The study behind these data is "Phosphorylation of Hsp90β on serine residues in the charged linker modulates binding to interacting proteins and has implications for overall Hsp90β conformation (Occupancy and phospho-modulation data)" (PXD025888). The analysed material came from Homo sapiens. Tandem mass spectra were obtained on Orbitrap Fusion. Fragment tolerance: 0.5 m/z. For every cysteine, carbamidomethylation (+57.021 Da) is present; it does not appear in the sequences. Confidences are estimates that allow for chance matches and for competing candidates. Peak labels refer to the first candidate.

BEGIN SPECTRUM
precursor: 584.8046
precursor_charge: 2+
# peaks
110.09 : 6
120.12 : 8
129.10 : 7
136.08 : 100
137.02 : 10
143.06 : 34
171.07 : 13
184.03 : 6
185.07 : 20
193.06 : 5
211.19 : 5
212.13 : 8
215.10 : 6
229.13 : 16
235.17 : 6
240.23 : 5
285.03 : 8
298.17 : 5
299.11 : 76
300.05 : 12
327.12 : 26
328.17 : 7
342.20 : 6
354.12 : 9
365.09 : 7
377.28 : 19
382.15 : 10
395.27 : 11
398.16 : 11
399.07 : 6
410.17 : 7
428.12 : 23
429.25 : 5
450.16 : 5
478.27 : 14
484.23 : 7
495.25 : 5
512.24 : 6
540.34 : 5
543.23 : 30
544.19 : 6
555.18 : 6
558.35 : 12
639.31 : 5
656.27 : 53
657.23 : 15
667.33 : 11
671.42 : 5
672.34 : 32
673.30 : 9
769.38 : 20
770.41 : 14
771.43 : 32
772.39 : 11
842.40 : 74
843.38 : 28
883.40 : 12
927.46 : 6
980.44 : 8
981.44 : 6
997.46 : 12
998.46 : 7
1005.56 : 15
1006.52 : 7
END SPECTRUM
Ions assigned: 185.07 (y1), 298.17 (y2), 395.27 (y3), 558.35 (y4), 672.34 (y5), 771.43 (y6), 842.40 (y7), 1005.56 (y8), 327.12 (b2), 398.16 (b3), 377.28 (y3-18), 540.34 (y4-18), 299.11 (a2), 673.30 (y5 isotope), 772.39 (y6 isotope), 843.38 (y7 isotope), 1006.52 (y8 isotope)
Putative peptide: YYAVNYPLR[+10.0083] (confident, 99%)
Modifications: a heavy SILAC label on R9
Monoisotopic mass: 1167.5952 Da
Share of listed intensity explained: 40%
Protein match: Histone deacetylase 1 (HDAC1, Q13547)
Protein positions: 221-229
Precursor neutral mass: 1167.595 Da
Stretches of unproven order: none